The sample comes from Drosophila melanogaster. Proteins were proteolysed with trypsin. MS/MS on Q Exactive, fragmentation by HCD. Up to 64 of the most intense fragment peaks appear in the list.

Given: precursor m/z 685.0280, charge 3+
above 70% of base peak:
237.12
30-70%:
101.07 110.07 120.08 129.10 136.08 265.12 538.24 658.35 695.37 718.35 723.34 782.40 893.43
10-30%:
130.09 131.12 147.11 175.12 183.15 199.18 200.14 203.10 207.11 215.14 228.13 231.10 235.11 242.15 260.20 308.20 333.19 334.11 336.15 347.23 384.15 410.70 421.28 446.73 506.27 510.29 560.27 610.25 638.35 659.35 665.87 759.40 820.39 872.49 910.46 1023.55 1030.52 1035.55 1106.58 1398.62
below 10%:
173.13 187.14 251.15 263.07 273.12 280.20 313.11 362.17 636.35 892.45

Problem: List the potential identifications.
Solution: LLDM(+15.99)AYPPIIQSGGAYSLK
Confidence: almost certain
Close rivals: n/a

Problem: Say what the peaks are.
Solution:
- 101.07: Q immonium
- 129.10: y1-18
- 130.09: y1-17
- 136.08: Y immonium
- 147.11: y1
- 199.18: a2
- 260.20: y2
- 273.12: internal QSG
- 308.20: internal PPI
- 334.11: internal DM(+15.99)A
- 347.23: y3
- 421.28: internal PPII
- 446.73: y9-18^2+
- 510.29: y4
- 560.27: b5
- 638.35: y6
- 665.87: y13^2+
- 695.37: y7
- 723.34: b6
- 782.40: y8
- 820.39: b7
- 892.45: y9-18
- 893.43: y9-17
- 910.46: y9
- 1023.55: y10
- 1030.52: b9